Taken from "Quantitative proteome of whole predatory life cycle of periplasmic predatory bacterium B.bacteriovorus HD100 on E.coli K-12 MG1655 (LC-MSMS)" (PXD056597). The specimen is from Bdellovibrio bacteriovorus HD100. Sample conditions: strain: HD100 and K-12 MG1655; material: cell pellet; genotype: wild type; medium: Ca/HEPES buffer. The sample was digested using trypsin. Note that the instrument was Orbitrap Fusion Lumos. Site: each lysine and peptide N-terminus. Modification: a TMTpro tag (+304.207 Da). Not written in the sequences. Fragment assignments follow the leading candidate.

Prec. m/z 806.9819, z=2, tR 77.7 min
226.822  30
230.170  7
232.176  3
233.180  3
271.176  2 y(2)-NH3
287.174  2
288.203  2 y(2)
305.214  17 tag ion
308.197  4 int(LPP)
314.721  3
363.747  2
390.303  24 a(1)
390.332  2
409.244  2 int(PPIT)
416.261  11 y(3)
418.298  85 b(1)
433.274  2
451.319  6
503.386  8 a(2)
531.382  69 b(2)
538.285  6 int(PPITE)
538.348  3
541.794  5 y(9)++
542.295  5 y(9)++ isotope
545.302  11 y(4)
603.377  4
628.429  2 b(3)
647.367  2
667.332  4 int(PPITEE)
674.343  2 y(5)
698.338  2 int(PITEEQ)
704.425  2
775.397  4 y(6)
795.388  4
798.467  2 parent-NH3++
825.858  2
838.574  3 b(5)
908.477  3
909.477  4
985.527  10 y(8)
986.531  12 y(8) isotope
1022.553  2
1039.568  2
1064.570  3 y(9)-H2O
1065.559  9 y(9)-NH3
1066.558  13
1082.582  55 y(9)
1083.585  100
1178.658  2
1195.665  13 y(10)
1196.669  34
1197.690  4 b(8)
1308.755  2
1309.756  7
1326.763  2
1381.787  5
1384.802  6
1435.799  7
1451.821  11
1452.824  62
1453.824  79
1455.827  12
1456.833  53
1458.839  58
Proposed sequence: LLPPITEEQIR
Confidence: firm, 99%
PTMs: only the fixed ones
Formula: C67[13C]7H126N16[15N]2O21
Theoretical neutral mass: 1611.9520 Da
Error: -1.7 ppm
Cleavages seen: 8 of 10
Species: Bdellovibrio bacteriovorus
Observed mass: 1611.949 Da